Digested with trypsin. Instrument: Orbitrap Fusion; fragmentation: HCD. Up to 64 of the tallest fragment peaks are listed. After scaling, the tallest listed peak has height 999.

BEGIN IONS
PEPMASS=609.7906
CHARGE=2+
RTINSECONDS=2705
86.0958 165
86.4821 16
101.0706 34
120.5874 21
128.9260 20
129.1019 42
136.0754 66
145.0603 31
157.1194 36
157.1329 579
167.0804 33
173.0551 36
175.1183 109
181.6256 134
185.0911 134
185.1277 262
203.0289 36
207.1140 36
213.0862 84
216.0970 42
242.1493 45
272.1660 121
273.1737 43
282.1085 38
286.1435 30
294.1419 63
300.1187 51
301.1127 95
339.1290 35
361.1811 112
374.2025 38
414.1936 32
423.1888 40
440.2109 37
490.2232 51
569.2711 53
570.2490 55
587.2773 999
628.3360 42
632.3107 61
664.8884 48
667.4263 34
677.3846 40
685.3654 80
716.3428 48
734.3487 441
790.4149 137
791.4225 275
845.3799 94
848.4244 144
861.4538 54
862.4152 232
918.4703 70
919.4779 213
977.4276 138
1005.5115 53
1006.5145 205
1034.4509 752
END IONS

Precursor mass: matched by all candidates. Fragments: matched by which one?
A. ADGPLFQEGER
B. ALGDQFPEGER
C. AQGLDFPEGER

Option: B; peptide: ALGDQFPEGER.

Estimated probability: 99%
Identified fragments: 175.1183 -> y1, 361.1811 -> y3, 490.2232 -> y4, 587.2773 -> y5, 294.1419 -> y5++, 734.3487 -> y6, 977.4276 -> y8, 1034.4509 -> y9, 185.1277 -> b2, 242.1493 -> b3, 569.2711 -> y5-H2O, 570.2490 -> y5-NH3, 845.3799 -> y7-NH3, 423.1888 -> y7-NH3++, 157.1329 -> a2, 145.0603 -> int GD-CO, 173.0551 -> int GD, 301.1127 -> int GDQ, 86.0958 -> imm L/I, 101.0706 -> imm Q
Probably mixed in: DPSGAGGYQIPR (2+, m/z 609.30): 213.0862 -> b2, 300.1187 -> b3, 790.4149 -> y7, 861.4538 -> y8, 918.4703 -> y9, 1005.5115 -> y10